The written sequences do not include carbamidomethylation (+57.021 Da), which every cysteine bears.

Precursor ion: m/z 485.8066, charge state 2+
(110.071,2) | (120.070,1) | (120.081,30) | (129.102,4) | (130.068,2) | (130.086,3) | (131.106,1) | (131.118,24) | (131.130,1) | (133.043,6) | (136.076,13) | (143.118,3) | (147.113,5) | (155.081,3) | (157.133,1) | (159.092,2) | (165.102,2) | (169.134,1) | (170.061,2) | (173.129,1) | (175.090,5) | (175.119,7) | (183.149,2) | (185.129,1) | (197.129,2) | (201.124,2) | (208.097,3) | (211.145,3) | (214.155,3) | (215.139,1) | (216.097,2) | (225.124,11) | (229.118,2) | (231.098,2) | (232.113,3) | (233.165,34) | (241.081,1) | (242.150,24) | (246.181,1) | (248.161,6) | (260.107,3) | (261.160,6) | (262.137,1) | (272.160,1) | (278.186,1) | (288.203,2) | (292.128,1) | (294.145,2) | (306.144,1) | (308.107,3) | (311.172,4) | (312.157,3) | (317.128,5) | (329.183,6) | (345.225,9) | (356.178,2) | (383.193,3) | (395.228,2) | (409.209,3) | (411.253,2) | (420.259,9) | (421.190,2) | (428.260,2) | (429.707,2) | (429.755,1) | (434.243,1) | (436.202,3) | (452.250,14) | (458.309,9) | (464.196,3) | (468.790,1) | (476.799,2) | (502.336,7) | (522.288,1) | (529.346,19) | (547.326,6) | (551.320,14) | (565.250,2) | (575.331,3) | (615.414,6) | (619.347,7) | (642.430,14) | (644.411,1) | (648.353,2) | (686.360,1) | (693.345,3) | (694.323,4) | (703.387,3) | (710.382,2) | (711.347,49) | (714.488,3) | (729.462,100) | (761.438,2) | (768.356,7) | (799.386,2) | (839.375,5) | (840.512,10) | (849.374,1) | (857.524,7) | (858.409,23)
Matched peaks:
m/z 175.119: y1 +R
m/z 288.203: y2 +L
m/z 345.225: y3 +G
m/z 458.309: y4 +L
m/z 529.346: y5 +A
m/z 642.430: y6 +L
m/z 729.462: y7 +S
m/z 857.524: y8 +Q
m/z 242.150: b2 +LQ
m/z 329.183: b3 +S
m/z 420.259: y8-18^2+
m/z 225.124: b2-17
m/z 311.172: b3-18
m/z 312.157: b3-17
m/z 214.155: a2
m/z 476.799: prec-18^2+
m/z 272.160: internal-SLA
First choice: LQSLALGLR - 0.99
Mods: none
Formula: C43H79N13O12
Theoretical neutral mass: 969.5971 Da
Precursor mass error: +1.6 ppm
Share of listed intensity explained: 36%
Cleavages seen: 8 of 8
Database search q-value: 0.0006
Precursor neutral mass: 969.599 Da
Specificity: one end was not made by the enzyme

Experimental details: Sample from Mus musculus. Recorded for this sample: material: primary myoblasts; genotype: floxed control (Tnf flox); time: 2 days differentiation; extract: cytoplasmic protein fraction. The enzyme used for digestion was trypsin. Instrument: Orbitrap Exploris 480, HCD.